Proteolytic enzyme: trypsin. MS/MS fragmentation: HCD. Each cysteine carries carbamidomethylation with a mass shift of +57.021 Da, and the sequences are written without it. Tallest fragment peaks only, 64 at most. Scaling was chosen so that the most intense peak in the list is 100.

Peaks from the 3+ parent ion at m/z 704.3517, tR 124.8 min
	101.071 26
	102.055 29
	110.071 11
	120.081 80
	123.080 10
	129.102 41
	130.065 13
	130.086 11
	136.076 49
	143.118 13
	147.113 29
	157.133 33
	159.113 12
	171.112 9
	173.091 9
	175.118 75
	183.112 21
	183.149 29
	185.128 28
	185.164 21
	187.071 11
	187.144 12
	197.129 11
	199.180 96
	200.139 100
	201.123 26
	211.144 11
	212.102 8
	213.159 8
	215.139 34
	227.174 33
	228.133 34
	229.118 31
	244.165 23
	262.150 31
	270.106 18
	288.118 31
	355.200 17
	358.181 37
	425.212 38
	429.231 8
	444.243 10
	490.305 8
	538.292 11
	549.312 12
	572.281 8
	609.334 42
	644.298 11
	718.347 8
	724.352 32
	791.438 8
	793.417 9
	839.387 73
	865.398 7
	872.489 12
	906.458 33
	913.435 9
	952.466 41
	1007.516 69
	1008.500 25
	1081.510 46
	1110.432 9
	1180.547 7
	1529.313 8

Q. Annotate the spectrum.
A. y1 175.118; y2 262.150; y3 425.212; y4 538.292; y5 609.334; y6 724.352; y7 839.387; y8 952.466; y9 1081.510; b2 228.133; b9-H2O 913.435; a2 200.139; int(SVEI) 429.231; immonium E 102.055; immonium Y 136.076

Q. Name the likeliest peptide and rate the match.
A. NLPIM[+15.9949]STASVEIDDALYSR - confident, 99%

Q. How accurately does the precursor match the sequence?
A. Error +3.8 ppm vs. calculated m/z 704.3490.

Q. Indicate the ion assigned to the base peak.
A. At m/z 200.139 the ion is a2, which denotes the first 2 residues (NL), charge 1+, minus CO.